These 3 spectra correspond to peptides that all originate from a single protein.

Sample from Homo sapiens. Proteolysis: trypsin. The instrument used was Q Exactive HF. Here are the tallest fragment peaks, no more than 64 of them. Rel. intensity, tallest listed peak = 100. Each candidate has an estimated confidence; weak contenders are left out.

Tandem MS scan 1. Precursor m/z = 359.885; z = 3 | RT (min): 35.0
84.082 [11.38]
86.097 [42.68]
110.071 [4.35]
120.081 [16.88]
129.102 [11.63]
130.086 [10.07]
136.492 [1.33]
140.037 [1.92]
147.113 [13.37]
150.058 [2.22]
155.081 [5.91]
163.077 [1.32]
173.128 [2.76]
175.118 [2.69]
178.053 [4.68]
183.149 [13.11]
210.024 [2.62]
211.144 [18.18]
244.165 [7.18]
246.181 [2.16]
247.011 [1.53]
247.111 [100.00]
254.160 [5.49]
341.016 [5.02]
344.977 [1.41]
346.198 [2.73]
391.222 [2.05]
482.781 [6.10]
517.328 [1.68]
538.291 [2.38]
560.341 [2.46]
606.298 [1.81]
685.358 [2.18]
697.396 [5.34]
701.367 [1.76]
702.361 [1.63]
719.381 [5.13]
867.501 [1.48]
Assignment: LPGLHNSLVK, almost certain
Annotation:
y1	147.113
y2	246.181
y5	560.341
y6	697.396
y8	867.501
y9++	482.781
b2	211.144
b7	719.381
y1-H2O	129.102
y1-NH3	130.086
b7-H2O	701.367
b7-NH3	702.361
a2	183.149
internal PGLHNS	606.298
imm K-NH3	84.082
imm L/I	86.097
imm H	110.071

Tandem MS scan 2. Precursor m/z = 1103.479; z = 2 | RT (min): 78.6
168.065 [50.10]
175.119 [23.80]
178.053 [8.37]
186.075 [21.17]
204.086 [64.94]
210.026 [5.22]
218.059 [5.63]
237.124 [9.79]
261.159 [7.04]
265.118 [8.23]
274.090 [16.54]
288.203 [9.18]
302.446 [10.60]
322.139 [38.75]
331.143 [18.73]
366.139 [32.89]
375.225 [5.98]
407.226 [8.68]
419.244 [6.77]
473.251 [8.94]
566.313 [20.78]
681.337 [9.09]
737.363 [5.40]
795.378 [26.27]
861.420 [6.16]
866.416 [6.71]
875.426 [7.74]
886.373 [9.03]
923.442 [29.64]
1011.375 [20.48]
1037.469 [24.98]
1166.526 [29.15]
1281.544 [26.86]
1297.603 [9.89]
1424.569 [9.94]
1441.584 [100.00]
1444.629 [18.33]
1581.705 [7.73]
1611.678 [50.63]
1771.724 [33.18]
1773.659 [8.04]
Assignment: TYGLC[Carbamidomethyl]GIC[Carbamidomethyl]DENGANDFMLR, highly likely
Annotation:
y1	175.119
y2	288.203
y3	419.244
y4	566.313
y5	681.337
y6	795.378
y7	866.416
y8	923.442
y9	1037.469
y10	1166.526
y11	1281.544
y12	1441.584
y14	1611.678
y15	1771.724
y15++	886.373
b2	265.118
b3	322.139
y12-NH3	1424.569
a2	237.124
internal C[Carbamidomethyl]G	218.059
internal GLC[Carbamidomethyl]	331.143

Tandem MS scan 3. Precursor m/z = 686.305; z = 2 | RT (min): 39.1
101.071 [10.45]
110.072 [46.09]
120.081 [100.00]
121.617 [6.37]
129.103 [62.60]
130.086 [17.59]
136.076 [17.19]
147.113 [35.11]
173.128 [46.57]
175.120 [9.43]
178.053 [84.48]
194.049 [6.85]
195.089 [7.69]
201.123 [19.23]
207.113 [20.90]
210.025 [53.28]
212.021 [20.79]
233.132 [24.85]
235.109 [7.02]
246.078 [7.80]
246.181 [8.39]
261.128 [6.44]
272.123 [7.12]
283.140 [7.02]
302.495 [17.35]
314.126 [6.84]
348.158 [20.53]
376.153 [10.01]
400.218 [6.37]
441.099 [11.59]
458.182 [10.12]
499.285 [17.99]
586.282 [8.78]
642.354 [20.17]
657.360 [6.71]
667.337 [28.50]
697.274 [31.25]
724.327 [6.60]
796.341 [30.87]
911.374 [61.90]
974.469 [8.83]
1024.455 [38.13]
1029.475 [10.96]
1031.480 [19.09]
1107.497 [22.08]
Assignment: TVM[Oxidation]IDVC[Carbamidomethyl]TTC[Carbamidomethyl]R, almost certain
Annotation:
y1	175.120
y5	697.274
y6	796.341
y7	911.374
y8	1024.455
b2	201.123
b3	348.158
y9-CH4SO	1107.497
a2	173.128
internal M[Oxidation]ID	376.153

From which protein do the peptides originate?
von Willebrand factor (VWF, P04275).